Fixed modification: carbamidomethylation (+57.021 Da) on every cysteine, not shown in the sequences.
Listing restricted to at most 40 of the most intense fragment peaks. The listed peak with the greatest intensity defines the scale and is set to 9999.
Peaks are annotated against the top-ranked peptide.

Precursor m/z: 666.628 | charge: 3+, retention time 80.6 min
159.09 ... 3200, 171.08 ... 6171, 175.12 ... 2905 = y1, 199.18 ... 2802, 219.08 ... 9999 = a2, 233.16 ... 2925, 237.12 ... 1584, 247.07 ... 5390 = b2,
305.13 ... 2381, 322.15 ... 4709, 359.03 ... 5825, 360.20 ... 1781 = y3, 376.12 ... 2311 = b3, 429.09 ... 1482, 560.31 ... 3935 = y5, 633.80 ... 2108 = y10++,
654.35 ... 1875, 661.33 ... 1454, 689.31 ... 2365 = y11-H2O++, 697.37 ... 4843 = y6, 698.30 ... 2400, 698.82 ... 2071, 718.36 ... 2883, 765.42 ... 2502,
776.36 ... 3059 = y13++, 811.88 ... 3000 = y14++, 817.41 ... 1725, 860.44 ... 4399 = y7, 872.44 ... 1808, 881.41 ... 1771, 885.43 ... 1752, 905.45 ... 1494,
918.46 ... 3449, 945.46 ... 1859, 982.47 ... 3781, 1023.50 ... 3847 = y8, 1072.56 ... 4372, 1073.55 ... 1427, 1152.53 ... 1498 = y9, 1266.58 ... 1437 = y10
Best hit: DMEAGVENEYYHSIANR
Assignment confidence: secure
Runners-up: none
PTMs: none
Monoisotopic mass: 1996.8585 Da
Share of listed intensity explained: 44%
Bond coverage: 11 of 16
Protein match: UDP-N-acetylmuramoyl-L-alanyl-D-glutamate--2,6-diaminopimelate ligase (murE, A0ABN3Z842)
Protein positions: 421-437
Species: Bacillus atrophaeus
Observed mass: 1996.862 Da
Order not shown by the fragments: D1-M2, G5-E7, S13-I14, A15-N16

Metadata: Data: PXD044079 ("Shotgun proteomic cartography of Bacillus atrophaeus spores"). Material from Bacillus atrophaeus ATCC 9372 was analysed. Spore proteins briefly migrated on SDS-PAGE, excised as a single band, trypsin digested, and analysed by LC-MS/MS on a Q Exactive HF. Conditions of this sample: strain: ATCC 9372; material: spores; extract: SDS-PAGE single band, trypsin digest. The peptides result from digestion with trypsin. MS used: Q Exactive HF.